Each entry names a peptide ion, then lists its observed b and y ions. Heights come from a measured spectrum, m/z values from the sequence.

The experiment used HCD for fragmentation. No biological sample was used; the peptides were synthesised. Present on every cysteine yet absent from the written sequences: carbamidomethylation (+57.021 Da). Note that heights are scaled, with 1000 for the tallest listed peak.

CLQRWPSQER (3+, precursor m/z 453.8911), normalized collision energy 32
• 175.12 = 430 y1
• 274.12 = 70 b2
• 279.64 = 70 b4++
• 304.16 = 60 y2
• 308.66 = 80 y5++
• 372.68 = 20 b5++
• 402.18 = 20 b3
• 432.22 = 120 y3
• 479.75 = 220 y7++
• 519.25 = 340 y4
• 543.78 = 1000 y8++
• 558.28 = 200 b4
• 600.32 = 440 y9++
• 616.30 = 610 y5
• 744.36 = 30 b5
• 802.38 = 140 y6

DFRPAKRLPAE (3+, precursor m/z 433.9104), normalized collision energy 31
• 148.06 = 906 y1
• 210.11 = 47 b3++
• 219.10 = 71 y2
• 263.10 = 24 b2
• 294.15 = 12 b5++
• 316.15 = 94 y3
• 419.20 = 212 b3
• 429.23 = 35 y4
• 436.25 = 353 b7++
• 441.26 = 94 y8++
• 492.79 = 235 b8++
• 519.31 = 729 y9++
• 541.32 = 118 b9++
• 576.84 = 1000 b10++
• 585.34 = 118 y5
• 587.29 = 47 b5
• 592.85 = 106 y10++
• 713.43 = 35 y6
• 881.52 = 12 y8

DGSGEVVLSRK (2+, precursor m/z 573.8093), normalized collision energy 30
• 147.11 = 230 y1
• 173.06 = 130 b2
• 260.09 = 150 b3
• 303.21 = 80 y2
• 317.11 = 70 b4
• 351.24 = 40 y6++
• 390.25 = 340 y3
• 415.76 = 60 y7++
• 444.27 = 330 y8++
• 446.15 = 330 b5
• 487.79 = 370 y9++
• 503.33 = 620 y4
• 516.30 = 640 y10++
• 545.22 = 200 b6
• 602.40 = 1000 y5
• 644.29 = 80 b7
• 701.47 = 740 y6
• 757.37 = 30 b8
• 830.51 = 150 y7
• 844.40 = 20 b9
• 887.53 = 290 y8
• 974.56 = 40 y9
• 1000.51 = 60 b10

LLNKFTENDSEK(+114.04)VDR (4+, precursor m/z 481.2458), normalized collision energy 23
• 175.12 = 50 y1
• 227.18 = 160 b2
• 290.15 = 70 y2
• 316.18 = 60 y4++
• 359.22 = 20 b6++
• 380.70 = 20 y5++
• 389.21 = 190 y3
• 423.74 = 20 b7++
• 424.22 = 100 y6++
• 480.76 = 10 b8++
• 511.92 = 40 b12+++
• 527.92 = 140 y12+++
• 538.27 = 50 b9++
• 538.75 = 100 y8++
• 565.94 = 1000 y13+++
• 581.79 = 20 b10++
• 603.63 = 640 y14+++
• 631.35 = 70 y4
• 653.80 = 70 y10++
• 717.43 = 20 b6
• 727.33 = 80 y11++
• 760.39 = 30 y5
• 767.38 = 20 b12++
• 791.38 = 30 y12++
• 847.43 = 30 y6
• 848.40 = 30 y13++
• 962.45 = 20 y7

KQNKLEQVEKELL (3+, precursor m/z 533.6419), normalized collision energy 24
• 132.10 = 842 y1
• 245.19 = 579 y2
• 306.70 = 105 b5++
• 371.22 = 368 b6++
• 429.75 = 105 y7++
• 435.25 = 263 b7++
• 484.78 = 368 b8++
• 499.30 = 158 b4
• 502.32 = 158 y4
• 549.30 = 316 b9++
• 612.38 = 105 b5
• 613.35 = 368 b10++
• 631.37 = 474 y5
• 671.88 = 368 y11++
• 677.87 = 790 b11++
• 730.43 = 316 y6
• 734.41 = 895 b12++
• 735.91 = 1000 y12++
• 741.43 = 158 b6
• 858.49 = 158 y7

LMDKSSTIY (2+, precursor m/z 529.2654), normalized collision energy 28
• 182.08 = 1000 y1
• 245.13 = 110 b2
• 295.17 = 90 y2
• 360.16 = 10 b3
• 382.19 = 30 b7++
• 438.73 = 10 b8++
• 488.25 = 30 b4
• 575.29 = 40 b5
• 662.32 = 30 b6
• 698.37 = 30 y6
• 763.37 = 610 b7
• 813.40 = 420 y7
• 876.45 = 490 b8
• 944.44 = 210 y8

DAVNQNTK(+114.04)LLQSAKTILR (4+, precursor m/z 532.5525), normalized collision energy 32
• 175.12 = 160 y1
• 187.07 = 940 b2
• 286.14 = 130 b3
• 288.20 = 80 y2
• 315.72 = 40 y5++
• 351.24 = 20 y6++
• 394.75 = 180 y7++
• 400.18 = 20 b4
• 401.29 = 90 y3
• 458.78 = 270 y8++
• 462.29 = 50 y11+++
• 495.98 = 120 y12+++
• 502.33 = 350 y4
• 515.32 = 560 y9++
• 528.24 = 30 b5
• 533.99 = 50 y13+++
• 571.87 = 1000 y10++
• 576.68 = 200 y14+++
• 614.69 = 520 y15+++
• 630.43 = 250 y5
• 647.71 = 190 y16+++
• 651.70 = 40 b17+++
• 692.94 = 350 y11++
• 701.47 = 180 y6
• 743.46 = 450 y12++
• 788.50 = 540 y7
• 800.48 = 650 y13++
• 813.43 = 30 b14++
• 864.51 = 180 y14++
• 916.56 = 370 y8
• 921.53 = 80 y15++
• 1029.64 = 190 y9
• 1142.73 = 110 y10
• 1384.86 = 30 y11

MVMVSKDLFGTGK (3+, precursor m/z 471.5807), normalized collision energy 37
• 147.11 = 400 y1
• 204.13 = 410 y2
• 231.12 = 1000 b2
• 255.14 = 20 y5++
• 305.18 = 260 y3
• 362.16 = 50 b3
• 362.20 = 660 y4
• 433.24 = 110 y8++
• 461.23 = 30 b4
• 476.76 = 230 y9++
• 509.27 = 610 y5
• 526.29 = 100 y10++
• 591.81 = 90 y11++
• 622.36 = 380 y6
• 737.38 = 690 y7
• 791.38 = 20 b7
• 865.48 = 180 y8
• 952.51 = 610 y9
• 1051.58 = 150 y10

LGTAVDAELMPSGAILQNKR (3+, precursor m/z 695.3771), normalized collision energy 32
• 171.11 = 90 b2
• 175.12 = 80 y1
• 272.16 = 100 b3
• 303.21 = 20 y2
• 329.70 = 20 y5++
• 343.20 = 60 b4
• 417.26 = 30 y3
• 442.27 = 30 b5
• 450.27 = 40 y8++
• 493.79 = 30 y9++
• 542.32 = 440 y10++
• 545.32 = 70 y4
• 557.29 = 10 b6
• 607.84 = 140 y11++
• 658.40 = 140 y5
• 664.38 = 50 y12++
• 728.90 = 40 y13++
• 757.37 = 30 b8
• 764.42 = 70 y14++
• 771.48 = 80 y6
• 821.93 = 100 y15++
• 842.52 = 30 y7
• 871.47 = 50 y16++
• 899.54 = 90 y8
• 906.99 = 20 y17++
• 957.51 = 50 y18++
• 986.02 = 20 y19++
• 986.57 = 130 y9
• 1083.63 = 1000 y10
• 1214.67 = 120 y11
• 1327.75 = 50 y12
• 1456.79 = 10 y13